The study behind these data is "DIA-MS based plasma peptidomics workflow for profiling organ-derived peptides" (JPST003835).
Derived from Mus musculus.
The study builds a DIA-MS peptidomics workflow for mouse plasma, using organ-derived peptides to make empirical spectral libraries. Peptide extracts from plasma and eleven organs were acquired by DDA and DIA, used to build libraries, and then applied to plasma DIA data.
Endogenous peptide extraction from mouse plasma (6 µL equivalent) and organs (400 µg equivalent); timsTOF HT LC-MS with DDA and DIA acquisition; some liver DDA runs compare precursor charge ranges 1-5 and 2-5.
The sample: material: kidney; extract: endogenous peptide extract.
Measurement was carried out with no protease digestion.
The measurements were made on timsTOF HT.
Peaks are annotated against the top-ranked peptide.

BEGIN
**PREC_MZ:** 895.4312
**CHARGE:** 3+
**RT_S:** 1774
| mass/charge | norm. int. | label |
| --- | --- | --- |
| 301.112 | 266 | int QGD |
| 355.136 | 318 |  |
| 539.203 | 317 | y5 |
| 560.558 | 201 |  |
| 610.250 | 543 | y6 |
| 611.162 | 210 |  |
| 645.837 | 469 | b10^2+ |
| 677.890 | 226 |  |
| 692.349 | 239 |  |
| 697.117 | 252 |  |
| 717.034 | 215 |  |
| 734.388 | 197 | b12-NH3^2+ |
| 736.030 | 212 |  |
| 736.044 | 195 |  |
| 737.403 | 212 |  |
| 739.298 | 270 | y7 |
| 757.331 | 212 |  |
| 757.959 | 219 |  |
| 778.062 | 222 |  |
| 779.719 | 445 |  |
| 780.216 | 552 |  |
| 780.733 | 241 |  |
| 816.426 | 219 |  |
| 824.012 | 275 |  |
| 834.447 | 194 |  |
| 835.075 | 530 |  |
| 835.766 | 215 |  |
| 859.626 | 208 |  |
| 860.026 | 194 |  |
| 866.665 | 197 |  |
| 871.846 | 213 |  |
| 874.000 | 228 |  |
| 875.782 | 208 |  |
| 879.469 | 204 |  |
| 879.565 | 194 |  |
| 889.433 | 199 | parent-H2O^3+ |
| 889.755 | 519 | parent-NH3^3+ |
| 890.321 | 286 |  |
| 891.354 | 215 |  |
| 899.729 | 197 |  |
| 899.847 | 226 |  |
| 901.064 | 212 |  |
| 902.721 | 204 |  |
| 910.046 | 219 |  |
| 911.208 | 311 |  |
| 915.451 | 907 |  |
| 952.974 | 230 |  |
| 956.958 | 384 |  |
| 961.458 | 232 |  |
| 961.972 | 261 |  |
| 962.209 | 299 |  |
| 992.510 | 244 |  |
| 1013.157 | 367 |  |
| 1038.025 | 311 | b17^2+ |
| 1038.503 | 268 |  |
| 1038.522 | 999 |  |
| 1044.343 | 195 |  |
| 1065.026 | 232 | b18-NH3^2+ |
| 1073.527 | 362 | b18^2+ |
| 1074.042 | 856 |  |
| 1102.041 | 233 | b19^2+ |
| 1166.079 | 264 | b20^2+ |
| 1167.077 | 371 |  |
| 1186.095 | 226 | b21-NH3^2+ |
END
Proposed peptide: (ac)-MDHKPLLQERPPAYNLEAGQGDY
Estimated confidence: 90%
Runners-up: none
PTMs: acetylation on the N-terminus
Elemental formula: C118H178N32O38S
Calculated monoisotopic mass: 2683.2701 Da
Precursor mass error: +0.6 ppm
Backbone bonds with an ion: 6 of 22
Stretches of unproven order: M1-R10, P11-L16, G21-Y23